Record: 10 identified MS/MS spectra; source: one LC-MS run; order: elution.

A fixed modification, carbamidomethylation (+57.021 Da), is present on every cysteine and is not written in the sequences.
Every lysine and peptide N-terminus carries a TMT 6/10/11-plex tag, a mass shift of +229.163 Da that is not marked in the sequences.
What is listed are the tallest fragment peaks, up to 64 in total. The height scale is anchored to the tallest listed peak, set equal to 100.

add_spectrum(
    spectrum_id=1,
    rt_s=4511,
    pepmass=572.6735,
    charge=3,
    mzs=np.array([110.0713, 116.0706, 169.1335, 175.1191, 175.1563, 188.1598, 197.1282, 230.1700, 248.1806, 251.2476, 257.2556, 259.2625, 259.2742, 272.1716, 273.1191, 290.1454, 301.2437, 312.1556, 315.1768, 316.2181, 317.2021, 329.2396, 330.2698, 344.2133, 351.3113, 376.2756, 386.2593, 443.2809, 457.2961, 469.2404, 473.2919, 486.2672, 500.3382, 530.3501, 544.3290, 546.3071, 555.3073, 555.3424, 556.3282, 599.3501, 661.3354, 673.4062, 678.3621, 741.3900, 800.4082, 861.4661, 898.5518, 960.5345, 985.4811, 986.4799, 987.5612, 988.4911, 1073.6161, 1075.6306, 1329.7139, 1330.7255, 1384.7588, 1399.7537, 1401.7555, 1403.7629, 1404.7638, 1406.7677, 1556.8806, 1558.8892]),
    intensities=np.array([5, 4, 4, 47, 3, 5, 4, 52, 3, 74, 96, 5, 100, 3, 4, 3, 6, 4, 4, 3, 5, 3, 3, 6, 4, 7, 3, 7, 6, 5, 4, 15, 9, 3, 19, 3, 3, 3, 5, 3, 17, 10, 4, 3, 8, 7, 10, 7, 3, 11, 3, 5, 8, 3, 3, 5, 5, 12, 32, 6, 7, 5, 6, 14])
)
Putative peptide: SQTDKVIPVDR [90%]
Chemical formula: C69[13C]8H132N18[15N]2O23; Calculated monoisotopic mass: 1714.9983 Da; Backbone bonds with an ion: 7 of 10; Source protein: Microtubule-associated protein RP/EB family member 1 (MGAL_10B003077, A0A8B6D1I6); Position in protein: 85-95; Residues whose order the peaks leave open: Q2-T3, K5-V6, P8-V9
Interpreted peaks:
mz,ion
175.1191,y1
230.1700,intact tag
273.1191,y2-NH3
290.1454,y2
317.2021,b1
469.2404,y4-NH3
486.2672,y4
546.3071,b3
599.3501,y5
661.3354,b4

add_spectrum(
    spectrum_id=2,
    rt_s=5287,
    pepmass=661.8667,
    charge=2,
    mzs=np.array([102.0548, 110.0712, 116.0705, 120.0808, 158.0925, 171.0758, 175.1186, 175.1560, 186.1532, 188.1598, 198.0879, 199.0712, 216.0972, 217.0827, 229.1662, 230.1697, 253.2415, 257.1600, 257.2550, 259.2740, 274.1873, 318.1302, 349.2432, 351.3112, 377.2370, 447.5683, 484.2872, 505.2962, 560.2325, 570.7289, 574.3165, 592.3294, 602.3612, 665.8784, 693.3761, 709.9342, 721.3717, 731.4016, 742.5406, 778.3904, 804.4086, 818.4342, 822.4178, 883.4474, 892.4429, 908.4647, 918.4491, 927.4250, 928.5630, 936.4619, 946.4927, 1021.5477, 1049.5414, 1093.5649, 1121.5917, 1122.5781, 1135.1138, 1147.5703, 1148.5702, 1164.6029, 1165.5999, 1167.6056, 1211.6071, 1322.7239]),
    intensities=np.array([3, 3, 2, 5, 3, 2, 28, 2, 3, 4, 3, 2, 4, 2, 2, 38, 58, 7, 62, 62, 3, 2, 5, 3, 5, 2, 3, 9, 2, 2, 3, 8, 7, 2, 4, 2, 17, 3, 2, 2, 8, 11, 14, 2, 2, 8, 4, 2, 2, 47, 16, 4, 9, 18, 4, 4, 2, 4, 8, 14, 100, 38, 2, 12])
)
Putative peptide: FQSETNIVR [99%]
Chemical formula: C55[13C]4H96N15[15N]O18; Calculated monoisotopic mass: 1321.7193 Da; Backbone bonds with an ion: 8 of 8; Source protein: Glycine cleavage system P protein (MGAL_10B068987, A0A8B6EPE6); Position in protein: 139-147; Residues whose order the peaks leave open: none
Interpreted peaks:
mz,ion
102.0548,immonium E
120.0808,immonium F
158.0925,y1-NH3
175.1186,y1
230.1697,intact tag
257.1600,y2-NH3
274.1873,y2
318.1302,int SET
349.2432,a1
377.2370,b1
484.2872,y4-NH3
505.2962,b2
574.3165,b3-H2O
592.3294,b3
602.3612,y5
693.3761,a4
721.3717,b4
731.4016,y6
804.4086,b5-H2O
818.4342,y7
822.4178,b5
908.4647,a6
918.4491,b6-H2O
936.4619,b6
946.4927,y8
1021.5477,a7
1049.5414,b7
1322.7239,prec

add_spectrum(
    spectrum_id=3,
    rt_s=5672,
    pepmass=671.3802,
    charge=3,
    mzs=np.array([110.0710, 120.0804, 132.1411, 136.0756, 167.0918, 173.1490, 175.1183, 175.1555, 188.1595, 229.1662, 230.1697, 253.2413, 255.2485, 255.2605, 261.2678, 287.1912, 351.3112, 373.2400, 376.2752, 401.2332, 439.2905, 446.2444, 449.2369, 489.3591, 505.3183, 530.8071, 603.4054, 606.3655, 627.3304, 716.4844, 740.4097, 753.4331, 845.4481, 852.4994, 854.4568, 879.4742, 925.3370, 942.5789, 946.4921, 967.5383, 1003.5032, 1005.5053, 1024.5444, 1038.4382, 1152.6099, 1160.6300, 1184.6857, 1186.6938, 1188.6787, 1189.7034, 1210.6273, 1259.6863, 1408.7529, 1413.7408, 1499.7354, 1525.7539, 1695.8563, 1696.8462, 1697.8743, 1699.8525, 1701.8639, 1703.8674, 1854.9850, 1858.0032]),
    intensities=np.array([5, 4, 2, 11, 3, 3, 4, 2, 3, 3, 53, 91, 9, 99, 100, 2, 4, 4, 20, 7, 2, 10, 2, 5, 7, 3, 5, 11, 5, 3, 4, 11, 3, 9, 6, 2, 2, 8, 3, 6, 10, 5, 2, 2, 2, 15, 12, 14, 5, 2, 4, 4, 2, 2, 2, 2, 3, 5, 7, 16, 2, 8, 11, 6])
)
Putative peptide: TDKGGAGDVFTEK [90%]
Chemical formula: C80[13C]12H149N18[15N]3O28; Calculated monoisotopic mass: 2011.1195 Da; Backbone bonds with an ion: 8 of 12; Source protein: Poly [ADP-ribose] polymerase (MGAL_10B032600, A0A8B6CYA7); Position in protein: 145-157; Residues whose order the peaks leave open: T1-D2, K3-G4, G5-A6, G7-D8
Interpreted peaks:
mz,ion
120.0804,immonium F
230.1697,intact tag
376.2752,y1
446.2444,b2
505.3183,y2
606.3655,y3
753.4331,y4
852.4994,y5
1024.5444,y7
1152.6099,y9
1160.6300,b8

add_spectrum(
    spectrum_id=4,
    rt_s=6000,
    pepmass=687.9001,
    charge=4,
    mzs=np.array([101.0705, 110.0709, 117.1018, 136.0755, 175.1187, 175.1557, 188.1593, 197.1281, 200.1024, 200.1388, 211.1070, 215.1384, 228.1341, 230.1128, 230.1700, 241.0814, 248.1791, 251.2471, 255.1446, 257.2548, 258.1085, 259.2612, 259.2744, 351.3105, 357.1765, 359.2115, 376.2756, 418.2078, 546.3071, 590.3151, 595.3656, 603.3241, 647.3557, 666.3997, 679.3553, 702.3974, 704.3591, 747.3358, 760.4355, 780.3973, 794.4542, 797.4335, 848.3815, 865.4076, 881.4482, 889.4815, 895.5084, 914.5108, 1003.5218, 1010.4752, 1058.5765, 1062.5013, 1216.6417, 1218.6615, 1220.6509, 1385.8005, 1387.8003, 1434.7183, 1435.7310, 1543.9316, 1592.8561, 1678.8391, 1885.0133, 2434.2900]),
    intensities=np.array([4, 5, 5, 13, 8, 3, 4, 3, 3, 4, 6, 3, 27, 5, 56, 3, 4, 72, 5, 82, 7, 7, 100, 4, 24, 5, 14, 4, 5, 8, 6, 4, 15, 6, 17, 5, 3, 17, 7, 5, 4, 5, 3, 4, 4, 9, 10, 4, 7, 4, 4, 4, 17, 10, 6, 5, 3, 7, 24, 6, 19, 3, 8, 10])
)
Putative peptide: EESGDTKPVEASDVLKK [90%]
Chemical formula: C109[13C]16H210N24[15N]4O39; Calculated monoisotopic mass: 2747.5728 Da; Backbone bonds with an ion: 5 of 16; Source protein: EF-hand domain-containing protein (MGAL_10B051891, A0A8B6DN95); Position in protein: 143-159; Residues whose order the peaks leave open: E2-D5, P8-K16
Interpreted peaks:
mz,ion
230.1700,intact tag
359.2115,b1
376.2756,y1
603.3241,b7++
747.3358,b5
848.3815,b6
1543.9316,y10

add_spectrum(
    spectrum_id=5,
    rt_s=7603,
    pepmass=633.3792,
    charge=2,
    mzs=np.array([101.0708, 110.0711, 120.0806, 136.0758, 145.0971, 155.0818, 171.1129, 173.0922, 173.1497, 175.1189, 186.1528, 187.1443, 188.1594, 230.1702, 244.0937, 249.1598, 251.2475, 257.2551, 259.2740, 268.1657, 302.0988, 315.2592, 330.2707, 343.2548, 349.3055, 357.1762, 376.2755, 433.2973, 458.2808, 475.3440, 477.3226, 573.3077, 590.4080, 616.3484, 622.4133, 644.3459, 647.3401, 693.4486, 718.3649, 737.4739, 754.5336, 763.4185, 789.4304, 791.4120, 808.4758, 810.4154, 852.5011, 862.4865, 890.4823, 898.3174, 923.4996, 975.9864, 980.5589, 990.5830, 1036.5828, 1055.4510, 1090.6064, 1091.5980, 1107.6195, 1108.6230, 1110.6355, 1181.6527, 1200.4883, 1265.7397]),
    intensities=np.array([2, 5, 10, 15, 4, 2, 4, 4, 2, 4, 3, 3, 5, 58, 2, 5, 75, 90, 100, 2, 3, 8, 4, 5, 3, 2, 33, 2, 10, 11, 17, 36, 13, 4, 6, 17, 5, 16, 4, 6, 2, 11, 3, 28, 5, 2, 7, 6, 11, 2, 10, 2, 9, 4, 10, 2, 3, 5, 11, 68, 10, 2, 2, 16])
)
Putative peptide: LDDAFVK [99%]
Chemical formula: C53[13C]8H98N10[15N]2O16; Calculated monoisotopic mass: 1264.7433 Da; Backbone bonds with an ion: 6 of 6; Source protein: DnaJ homolog subfamily C member 7 (MGAL_10B065994, A0A8B6FTQ0); Position in protein: 77-83; Residues whose order the peaks leave open: none
Interpreted peaks:
mz,ion
120.0806,immonium F
230.1702,intact tag
302.0988,int DDA
315.2592,a1
343.2548,b1
376.2755,y1
458.2808,b2
475.3440,y2
573.3077,b3
616.3484,a4
622.4133,y3
644.3459,b4
693.4486,y4
763.4185,a5
791.4120,b5
808.4758,y5
862.4865,a6
890.4823,b6
923.4996,y6

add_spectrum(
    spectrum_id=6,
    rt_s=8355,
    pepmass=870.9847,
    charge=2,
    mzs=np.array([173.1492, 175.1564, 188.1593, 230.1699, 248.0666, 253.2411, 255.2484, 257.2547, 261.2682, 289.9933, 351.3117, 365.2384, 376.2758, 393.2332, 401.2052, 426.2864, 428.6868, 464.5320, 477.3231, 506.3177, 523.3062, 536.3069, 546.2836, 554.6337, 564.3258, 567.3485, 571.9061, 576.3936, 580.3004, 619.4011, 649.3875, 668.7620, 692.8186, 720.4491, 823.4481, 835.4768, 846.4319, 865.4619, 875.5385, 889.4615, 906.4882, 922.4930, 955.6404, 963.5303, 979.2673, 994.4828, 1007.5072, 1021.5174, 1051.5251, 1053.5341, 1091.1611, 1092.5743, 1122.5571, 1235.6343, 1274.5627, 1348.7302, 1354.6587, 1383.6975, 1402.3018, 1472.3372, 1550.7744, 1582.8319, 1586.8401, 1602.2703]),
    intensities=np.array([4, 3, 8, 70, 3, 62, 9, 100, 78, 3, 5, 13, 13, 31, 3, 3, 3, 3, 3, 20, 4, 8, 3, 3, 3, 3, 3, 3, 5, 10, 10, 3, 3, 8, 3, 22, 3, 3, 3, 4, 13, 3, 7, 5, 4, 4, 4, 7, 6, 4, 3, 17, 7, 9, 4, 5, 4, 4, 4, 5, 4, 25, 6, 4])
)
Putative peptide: YLLTDQELCK [99%]
Chemical formula: C72[13C]8H131N15[15N]2O23S; Calculated monoisotopic mass: 1739.9534 Da; Backbone bonds with an ion: 9 of 9; Source protein: EF-hand domain-containing protein (MGAL_10B077379, A0A8B6GMK6); Position in protein: 69-78; Residues whose order the peaks leave open: none
Interpreted peaks:
mz,ion
230.1699,intact tag
365.2384,a1
376.2758,y1
393.2332,b1
506.3177,b2
536.3069,y2
619.4011,b3
649.3875,y3
720.4491,b4
835.4768,b5
889.4615,y5-NH3
906.4882,y5
963.5303,b6
1021.5174,y6
1092.5743,b7
1122.5571,y7
1348.7302,y9

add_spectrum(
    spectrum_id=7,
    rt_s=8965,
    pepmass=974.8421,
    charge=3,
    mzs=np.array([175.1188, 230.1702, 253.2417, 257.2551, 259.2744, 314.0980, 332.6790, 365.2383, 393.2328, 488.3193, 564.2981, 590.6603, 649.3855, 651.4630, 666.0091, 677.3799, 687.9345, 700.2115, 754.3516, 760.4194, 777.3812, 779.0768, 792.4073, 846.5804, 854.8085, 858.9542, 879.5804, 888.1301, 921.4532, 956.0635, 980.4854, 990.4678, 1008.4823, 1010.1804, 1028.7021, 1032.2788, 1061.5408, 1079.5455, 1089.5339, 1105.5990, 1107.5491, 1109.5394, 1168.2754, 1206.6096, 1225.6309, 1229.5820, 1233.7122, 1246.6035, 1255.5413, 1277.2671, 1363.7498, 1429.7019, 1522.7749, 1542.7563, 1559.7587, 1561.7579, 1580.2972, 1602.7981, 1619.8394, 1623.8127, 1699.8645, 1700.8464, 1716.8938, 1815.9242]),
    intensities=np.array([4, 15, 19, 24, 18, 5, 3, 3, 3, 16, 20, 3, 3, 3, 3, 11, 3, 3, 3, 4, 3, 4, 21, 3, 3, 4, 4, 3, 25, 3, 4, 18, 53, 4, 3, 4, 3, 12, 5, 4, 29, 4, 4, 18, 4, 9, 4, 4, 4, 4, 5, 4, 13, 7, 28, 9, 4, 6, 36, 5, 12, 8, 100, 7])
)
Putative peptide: YGNIDESVVPPCECLKDTVIR [99%]
Chemical formula: C121[13C]8H210N30[15N]2O40S2; Calculated monoisotopic mass: 2921.5033 Da; Backbone bonds with an ion: 12 of 20; Source protein: phosphoglycerate mutase (2,3-diphosphoglycerate-dependent) (MGAL_10B040287, A0A8B6FA55); Position in protein: 140-160; Residues whose order the peaks leave open: G2-N3, P11-E13, C14-D17, T18-I20
Interpreted peaks:
mz,ion
175.1188,y1
230.1702,intact tag
365.2383,a1
393.2328,b1
488.3193,y4
564.2981,b3
649.3855,a4
677.3799,b4
760.4194,int ECLK
792.4073,b5
858.9542,y12++
921.4532,b6
980.4854,a7
990.4678,b7-H2O
1008.4823,b7
1089.5339,b8-H2O
1107.5491,b8
1206.6096,b9
1233.7122,y8
1542.7563,b12-H2O
1619.8394,y11
1699.8645,y12-NH3
1716.8938,y12

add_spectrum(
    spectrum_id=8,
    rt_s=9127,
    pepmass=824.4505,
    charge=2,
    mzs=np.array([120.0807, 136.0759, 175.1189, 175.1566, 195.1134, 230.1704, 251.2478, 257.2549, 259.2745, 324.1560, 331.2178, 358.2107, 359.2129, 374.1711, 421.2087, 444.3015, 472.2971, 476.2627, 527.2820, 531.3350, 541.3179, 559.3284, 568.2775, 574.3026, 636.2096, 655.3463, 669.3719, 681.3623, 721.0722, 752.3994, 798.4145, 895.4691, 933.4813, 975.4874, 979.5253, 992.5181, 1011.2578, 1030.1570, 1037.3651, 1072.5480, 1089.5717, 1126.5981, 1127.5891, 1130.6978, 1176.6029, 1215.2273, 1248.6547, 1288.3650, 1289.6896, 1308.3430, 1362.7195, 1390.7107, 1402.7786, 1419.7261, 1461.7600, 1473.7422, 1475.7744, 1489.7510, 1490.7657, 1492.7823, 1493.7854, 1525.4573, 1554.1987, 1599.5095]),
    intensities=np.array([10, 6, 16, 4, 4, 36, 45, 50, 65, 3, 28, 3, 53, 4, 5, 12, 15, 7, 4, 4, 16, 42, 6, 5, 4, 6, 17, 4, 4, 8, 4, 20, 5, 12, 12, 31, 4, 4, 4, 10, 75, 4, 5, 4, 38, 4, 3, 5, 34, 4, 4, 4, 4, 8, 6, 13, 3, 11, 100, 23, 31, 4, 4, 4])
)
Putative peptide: EISPPPEFLAYR [99%]
Chemical formula: C75[13C]4H119N16[15N]O21; Calculated monoisotopic mass: 1646.8871 Da; Backbone bonds with an ion: 9 of 11; Source protein: threonine--tRNA ligase (MGAL_10B042601, A0A8B6C556); Position in protein: 55-66; Residues whose order the peaks leave open: L9-Y11
Interpreted peaks:
mz,ion
120.0807,immonium F
136.0759,immonium Y
175.1189,y1
195.1134,int PP
230.1704,intact tag
324.1560,int PPE
331.2178,a1
359.2129,b1
374.1711,int PEF
421.2087,int PPPE
444.3015,a2
472.2971,b2
531.3350,a3
541.3179,b3-H2O
559.3284,b3
568.2775,int PPPEF
655.3463,int PPEFLA
669.3719,y5
681.3623,int PPPEFL
798.4145,y6
895.4691,y7
975.4874,y8-NH3
979.5253,b7
992.5181,y8
1072.5480,y9-NH3
1089.5717,y9
1126.5981,b8
1176.6029,y10
1289.6896,y11

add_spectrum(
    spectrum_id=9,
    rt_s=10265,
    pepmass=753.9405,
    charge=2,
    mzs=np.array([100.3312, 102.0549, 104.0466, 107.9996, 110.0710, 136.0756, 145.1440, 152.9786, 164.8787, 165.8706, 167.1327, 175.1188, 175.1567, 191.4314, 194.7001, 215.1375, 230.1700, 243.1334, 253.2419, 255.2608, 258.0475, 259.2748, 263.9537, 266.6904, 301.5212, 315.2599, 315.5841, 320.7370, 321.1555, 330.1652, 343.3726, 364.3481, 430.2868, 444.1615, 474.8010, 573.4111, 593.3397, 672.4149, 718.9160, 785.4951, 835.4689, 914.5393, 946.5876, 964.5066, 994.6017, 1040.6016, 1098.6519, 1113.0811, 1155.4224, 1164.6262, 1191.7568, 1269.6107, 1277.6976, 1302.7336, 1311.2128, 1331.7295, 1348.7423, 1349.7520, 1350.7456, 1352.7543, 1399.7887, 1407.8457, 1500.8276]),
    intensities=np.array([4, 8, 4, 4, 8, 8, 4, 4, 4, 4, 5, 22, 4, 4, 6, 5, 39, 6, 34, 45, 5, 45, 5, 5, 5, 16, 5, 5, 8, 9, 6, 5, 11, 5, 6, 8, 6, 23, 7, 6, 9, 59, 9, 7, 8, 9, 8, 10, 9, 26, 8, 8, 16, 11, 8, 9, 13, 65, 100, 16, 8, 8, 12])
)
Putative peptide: LSLELEIAAYR [99%]
Chemical formula: C66[13C]4H116N15[15N]O20; Calculated monoisotopic mass: 1505.8656 Da; Backbone bonds with an ion: 8 of 10; Residues whose order the peaks leave open: I7-A8, A9-Y10
Interpreted peaks:
mz,ion
102.0549,immonium E
136.0756,immonium Y
175.1188,y1
230.1700,intact tag
315.2599,a1
321.1555,y2-NH3
330.1652,int SLE
430.2868,b2
593.3397,y5
672.4149,b4
785.4951,b5
835.4689,y7
914.5393,b6
964.5066,y8
1098.6519,b8
1164.6262,y10

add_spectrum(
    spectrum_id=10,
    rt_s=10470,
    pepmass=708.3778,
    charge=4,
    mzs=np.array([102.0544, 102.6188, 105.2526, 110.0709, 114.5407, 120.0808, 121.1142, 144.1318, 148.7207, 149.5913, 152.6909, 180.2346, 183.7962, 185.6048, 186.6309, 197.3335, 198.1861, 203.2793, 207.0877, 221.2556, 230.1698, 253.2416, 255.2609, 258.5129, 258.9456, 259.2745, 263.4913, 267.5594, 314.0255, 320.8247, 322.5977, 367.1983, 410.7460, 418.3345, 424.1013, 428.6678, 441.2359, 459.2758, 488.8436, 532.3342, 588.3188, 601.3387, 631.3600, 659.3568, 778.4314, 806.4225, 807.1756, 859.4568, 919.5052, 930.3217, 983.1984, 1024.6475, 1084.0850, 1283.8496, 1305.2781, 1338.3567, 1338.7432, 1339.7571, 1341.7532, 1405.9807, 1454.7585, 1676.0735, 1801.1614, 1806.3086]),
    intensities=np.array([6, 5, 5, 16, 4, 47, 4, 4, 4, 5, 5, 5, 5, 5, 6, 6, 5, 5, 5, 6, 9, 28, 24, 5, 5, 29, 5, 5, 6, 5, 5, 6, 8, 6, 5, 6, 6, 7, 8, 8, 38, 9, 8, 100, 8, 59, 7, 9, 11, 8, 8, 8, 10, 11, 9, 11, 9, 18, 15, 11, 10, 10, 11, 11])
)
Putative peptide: SAAEAFLEGDDGVFVDMNKK [90%]
Chemical formula: C117[13C]12H203N26[15N]3O39S; Calculated monoisotopic mass: 2829.4827 Da; Backbone bonds with an ion: 5 of 19; Source protein: DEP domain-containing protein (MGAL_10B033962, A0A8B6E0F9); Position in protein: 441-460; Residues whose order the peaks leave open: S1-A3, E8-K20
Interpreted peaks:
mz,ion
102.0544,immonium E
120.0808,immonium F
230.1698,intact tag
459.2758,b3
588.3188,b4
631.3600,a5
659.3568,b5
778.4314,a6
806.4225,b6
919.5052,b7

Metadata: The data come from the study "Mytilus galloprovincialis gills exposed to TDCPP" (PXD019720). Biological source: Mytilus galloprovincialis. Sample details: run type: fraction series; material: gills; mixed conditions: control, solvent control (acetone) and TDCPP 10 µg/L at 7 and 28 days; extract: high pH reversed-phase peptide fraction; fraction: fraction 4. Cleaved with trypsin. These spectra were measured on LTQ Orbitrap Elite.